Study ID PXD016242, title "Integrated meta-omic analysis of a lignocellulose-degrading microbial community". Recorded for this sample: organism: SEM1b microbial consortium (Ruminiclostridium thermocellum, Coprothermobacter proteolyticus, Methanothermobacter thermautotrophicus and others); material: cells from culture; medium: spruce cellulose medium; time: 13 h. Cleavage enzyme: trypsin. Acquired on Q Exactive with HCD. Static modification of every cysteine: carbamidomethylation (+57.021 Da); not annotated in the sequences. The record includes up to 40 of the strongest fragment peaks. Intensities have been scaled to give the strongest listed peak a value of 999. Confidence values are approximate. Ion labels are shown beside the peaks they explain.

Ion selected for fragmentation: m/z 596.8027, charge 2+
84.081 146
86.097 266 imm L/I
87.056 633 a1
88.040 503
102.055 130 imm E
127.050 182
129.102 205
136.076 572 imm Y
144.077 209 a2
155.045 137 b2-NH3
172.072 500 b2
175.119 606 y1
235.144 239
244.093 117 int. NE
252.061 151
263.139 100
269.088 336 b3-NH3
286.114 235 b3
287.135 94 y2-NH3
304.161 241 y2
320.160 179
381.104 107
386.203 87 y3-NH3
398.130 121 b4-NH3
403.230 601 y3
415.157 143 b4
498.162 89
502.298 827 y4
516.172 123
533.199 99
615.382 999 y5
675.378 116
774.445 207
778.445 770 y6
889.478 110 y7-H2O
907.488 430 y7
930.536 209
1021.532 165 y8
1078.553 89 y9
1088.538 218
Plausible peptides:
- NGNEYLVVER (secure, 99%)
Chemical formula: C51H81N15O18; Backbone bonds with an ion: 9 of 9; Source protein: Large ribosomal subunit protein bL17 (rplQ, A3DJK2); Protein's organism: Acetivibrio thermocellus; Stretches of unproven order: none